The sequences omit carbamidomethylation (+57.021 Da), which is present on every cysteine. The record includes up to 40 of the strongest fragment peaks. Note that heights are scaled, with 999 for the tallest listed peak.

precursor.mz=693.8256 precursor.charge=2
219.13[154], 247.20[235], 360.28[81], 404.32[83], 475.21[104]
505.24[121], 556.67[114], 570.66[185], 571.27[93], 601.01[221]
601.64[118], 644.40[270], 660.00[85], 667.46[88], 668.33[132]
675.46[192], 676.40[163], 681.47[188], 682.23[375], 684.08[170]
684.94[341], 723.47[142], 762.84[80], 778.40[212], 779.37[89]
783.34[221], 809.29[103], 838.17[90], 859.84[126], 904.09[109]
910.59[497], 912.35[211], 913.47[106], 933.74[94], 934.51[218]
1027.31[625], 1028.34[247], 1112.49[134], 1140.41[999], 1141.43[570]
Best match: VFLDEDYTAADK
ID confidence: 99%
Modifications: none | Mass error: +1.1 ppm | Cleavages seen: 8 of 11
Assignments: 219.13 (a2+), 247.20 (b2+), 360.28 (b3+), 404.32 (y4+), 475.21 (b4+), 505.24 (y5+), 570.66 (y10++), 644.40 (y11++), 668.33 (y6+), 684.94 (precursor-H2O++), 783.34 (y7+), 912.35 (y8+), 913.47 (y8+ isotope), 1027.31 (y9+), 1028.34 (y9+ isotope), 1140.41 (y10+), 1141.43 (y10+ isotope)

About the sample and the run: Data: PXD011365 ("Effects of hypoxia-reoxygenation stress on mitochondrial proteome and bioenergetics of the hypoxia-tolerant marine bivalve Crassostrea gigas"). Taxonomy: Magallana gigas. The sample: material: gill mitochondria; extract: phosphoprotein-enriched mitochondrial proteins. The digesting enzyme was trypsin. The fragment scans are low resolution (about ±0.5 m/z).